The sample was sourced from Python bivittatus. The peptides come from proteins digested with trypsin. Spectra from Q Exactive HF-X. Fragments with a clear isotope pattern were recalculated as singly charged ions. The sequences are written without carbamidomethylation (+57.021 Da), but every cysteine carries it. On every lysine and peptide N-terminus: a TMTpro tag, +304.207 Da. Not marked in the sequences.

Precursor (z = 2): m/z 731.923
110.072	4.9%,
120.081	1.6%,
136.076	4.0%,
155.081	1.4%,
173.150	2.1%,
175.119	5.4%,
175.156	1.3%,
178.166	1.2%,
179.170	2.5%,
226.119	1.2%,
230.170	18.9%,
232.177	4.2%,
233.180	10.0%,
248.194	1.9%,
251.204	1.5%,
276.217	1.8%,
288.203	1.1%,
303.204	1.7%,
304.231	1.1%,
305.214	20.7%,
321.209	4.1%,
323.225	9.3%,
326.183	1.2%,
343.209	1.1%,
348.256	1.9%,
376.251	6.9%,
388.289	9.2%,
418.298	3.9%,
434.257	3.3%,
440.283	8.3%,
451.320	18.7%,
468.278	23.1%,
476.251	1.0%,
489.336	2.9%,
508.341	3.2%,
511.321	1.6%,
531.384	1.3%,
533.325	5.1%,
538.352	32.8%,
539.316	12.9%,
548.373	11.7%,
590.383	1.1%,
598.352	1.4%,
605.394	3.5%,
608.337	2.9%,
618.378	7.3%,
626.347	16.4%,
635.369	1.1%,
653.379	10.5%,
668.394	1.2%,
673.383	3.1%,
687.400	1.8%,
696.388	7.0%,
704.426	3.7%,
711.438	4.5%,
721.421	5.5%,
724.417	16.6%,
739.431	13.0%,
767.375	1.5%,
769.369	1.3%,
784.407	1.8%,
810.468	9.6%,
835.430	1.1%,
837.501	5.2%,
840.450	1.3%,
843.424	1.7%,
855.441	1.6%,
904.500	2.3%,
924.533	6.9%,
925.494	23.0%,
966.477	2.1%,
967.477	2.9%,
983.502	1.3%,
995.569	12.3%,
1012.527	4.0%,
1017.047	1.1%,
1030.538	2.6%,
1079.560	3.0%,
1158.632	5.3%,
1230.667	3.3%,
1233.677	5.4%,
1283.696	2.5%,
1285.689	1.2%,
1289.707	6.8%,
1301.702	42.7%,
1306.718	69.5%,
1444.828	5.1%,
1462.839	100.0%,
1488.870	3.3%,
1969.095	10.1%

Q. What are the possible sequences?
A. YASIAN(deam)SK [0.99]

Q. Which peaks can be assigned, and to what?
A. 1462.839 [precursor], 538.352 [y2], 468.278 [b1], 925.494 [b6], 305.214 [whole tag], 451.320 [y1], 724.417 [y4], 626.347 [b3], 739.431 [b4], 539.316 [b2], 995.569 [y7], 653.379 [y3], 810.468 [b5], 440.283 [a1], 924.533 [y6], 721.421 [b4-H2O], 837.501 [y5], 711.438 [a4], 136.076 [imm. Y], 1012.527 [b7], 608.337 [b3-H2O], 511.321 [a2], 598.352 [a3], 635.369 [y3-H2O]

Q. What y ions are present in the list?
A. y1, y2, y3, y4, y5, y6 and y7.